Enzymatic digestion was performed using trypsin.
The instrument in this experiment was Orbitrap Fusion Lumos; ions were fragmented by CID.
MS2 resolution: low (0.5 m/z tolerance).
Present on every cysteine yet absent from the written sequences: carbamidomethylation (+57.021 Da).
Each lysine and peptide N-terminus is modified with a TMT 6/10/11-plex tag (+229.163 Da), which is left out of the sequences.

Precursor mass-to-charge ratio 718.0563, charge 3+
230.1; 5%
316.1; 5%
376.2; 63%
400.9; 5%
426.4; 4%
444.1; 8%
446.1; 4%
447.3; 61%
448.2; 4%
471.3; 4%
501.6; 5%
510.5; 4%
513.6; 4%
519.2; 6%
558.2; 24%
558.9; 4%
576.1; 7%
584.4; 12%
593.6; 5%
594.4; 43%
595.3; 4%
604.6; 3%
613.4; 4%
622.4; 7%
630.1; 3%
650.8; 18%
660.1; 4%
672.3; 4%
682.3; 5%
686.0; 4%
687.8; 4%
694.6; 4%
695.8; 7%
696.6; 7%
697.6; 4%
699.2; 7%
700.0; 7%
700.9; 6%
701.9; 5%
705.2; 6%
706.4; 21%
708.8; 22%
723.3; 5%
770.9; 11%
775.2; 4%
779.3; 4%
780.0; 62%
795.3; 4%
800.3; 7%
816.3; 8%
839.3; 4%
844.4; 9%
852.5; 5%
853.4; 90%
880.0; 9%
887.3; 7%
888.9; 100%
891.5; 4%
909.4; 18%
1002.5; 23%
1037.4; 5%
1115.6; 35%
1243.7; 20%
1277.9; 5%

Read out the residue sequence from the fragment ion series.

Converting the precursor at m/z 718.0563 (3+) to neutral mass gives 2151.147 Da.

y series, C-terminal end first, starting from the mass of water plus a proton (19.018):
y1 376.2: +357.2 = K(+229.16)
y2 447.3: +71.1 = A
y3 594.4: +147.1 = F
y4 723.3: +128.9 = E
y5 852.5: +129.2 = E
y6 909.4: +56.9 = G
Remainder from the last y ion to MH+: 1242.8 = a gap, not read here

b ions, from the N-terminus, starting at a proton (1.007):
b2 471.3: +470.3 = a mass that would fit L/I + Q, after taking off the terminal +229.16
b3 584.4: +113.1 = L/I
b5 800.3: +215.9 = a mass that would fit D + T, or E + S
b7 1002.5: +202.2 = a mass that would fit A + M, or D + S, or T + T
b8 1115.6: +113.1 = L/I
b9 1243.7: +128.1 = Q

What the steps support is {470.3}L{215.9}{202.2}LQGEEFAK; they leave the rest open. L = Leu or Ile.

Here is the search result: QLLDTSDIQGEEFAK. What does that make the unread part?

[TMT6plex]-QL weighs 470.306, for the gap of 470.3.
DT weighs 216.075, for the gap of 215.9.
SD weighs 202.059, for the gap of 202.2.
The peptide's calculated mass is 2151.147 Da.

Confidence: very high
Matched peaks:
* 376.2 = y1
* 444.1 = b6++
* 447.3 = y2
* 448.2 = y2 13C
* 471.3 = b2
* 519.2 = y7++
* 558.2 = b8++
* 584.4 = b3
* 594.4 = y3
* 595.3 = y3 13C
* 613.4 = b9-H2O++
* 622.4 = b9++
* 650.8 = b10++
* 706.4 = y4-NH3 or b11-H2O++
* 723.3 = y4
* 770.9 = b12-H2O++
* 780.0 = b12++
* 800.3 = b5
* 844.4 = b13-H2O++
* 852.5 = y5
* 853.4 = b13++
* 880.0 = b14-H2O++
* 888.9 = b14++
* 891.5 = y6-H2O
* 909.4 = y6
* 1002.5 = b7
* 1115.6 = b8
* 1243.7 = b9